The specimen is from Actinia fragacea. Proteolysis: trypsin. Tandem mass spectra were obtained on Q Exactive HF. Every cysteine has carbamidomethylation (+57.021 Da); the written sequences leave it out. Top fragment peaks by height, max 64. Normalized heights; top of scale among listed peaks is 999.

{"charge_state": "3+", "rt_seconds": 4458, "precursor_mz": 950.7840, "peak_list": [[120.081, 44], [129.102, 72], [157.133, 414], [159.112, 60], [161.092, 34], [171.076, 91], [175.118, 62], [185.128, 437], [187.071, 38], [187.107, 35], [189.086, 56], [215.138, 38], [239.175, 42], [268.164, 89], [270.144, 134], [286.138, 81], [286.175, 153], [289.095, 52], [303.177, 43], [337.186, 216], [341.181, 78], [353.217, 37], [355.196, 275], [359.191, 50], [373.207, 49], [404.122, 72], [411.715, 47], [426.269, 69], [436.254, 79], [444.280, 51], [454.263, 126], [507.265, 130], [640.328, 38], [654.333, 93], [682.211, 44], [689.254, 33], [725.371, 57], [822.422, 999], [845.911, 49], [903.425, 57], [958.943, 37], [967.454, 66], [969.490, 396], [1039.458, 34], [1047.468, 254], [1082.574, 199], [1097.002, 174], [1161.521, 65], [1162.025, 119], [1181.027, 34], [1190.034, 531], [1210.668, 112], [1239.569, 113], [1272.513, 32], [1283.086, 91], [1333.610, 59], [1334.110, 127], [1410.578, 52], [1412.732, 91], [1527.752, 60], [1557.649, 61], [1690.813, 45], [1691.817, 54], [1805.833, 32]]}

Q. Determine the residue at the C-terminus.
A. Arginine, R.

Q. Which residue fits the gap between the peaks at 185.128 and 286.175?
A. The gap equals 101.047 and corresponds to threonine (T), which has a residue mass of 101.048.

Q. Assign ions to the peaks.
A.
y1: 175.118
y3: 303.177
y5: 507.265
y6: 654.333
y7: 725.371
y8: 822.422
y8 2+: 411.715
y9: 969.490
y10: 1082.574
y11: 1210.668
y13: 1412.732
y14: 1527.752
y15: 1690.813
y15 2+: 845.911
y16: 1805.833
y16 2+: 903.425
y17 2+: 967.454
y18 2+: 1047.468
y19 2+: 1097.002
y20 2+: 1161.521
y21 2+: 1190.034
y22 2+: 1239.569
y23 2+: 1283.086
y24 2+: 1333.610
b2: 185.128
b3: 286.175
b4: 373.207
y17-NH3 2+: 958.943
y21-H2O 2+: 1181.027
b3-H2O: 268.164
b4-H2O: 355.196
b5-H2O: 454.263
b7-H2O: 640.328
a2: 157.133
int(SV-CO): 159.112
int(TS-CO): 161.092
int(TS-H2O): 171.076
int(GE): 187.071
int(SV): 187.107
int(TS): 189.086
int(LT): 215.138
int(VGE): 286.138
int(CQ): 289.095
int(CQD): 404.122
F immonium: 120.081
y20 2+ iso1: 1162.025
y24 2+ iso1: 1334.110
y15 iso1: 1691.817

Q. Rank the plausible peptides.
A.
1. ALTSVGEVCQDYDSDKLFPAFGFGAR (very strong, 99%)

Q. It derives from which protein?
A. Copine-3 (LOC116306839, A0A6P8J029, Actinia tenebrosa), residues 321 to 346.

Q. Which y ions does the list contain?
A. y1, y3, y5, y6, y7, y8, y9, y10, y11, y13, y14, y15, y16, y17, y18, y19, y20, y21, y22, y23 and y24.

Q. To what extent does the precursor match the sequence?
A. The m/z should be 950.7850 in theory, so the error is -1.0 ppm.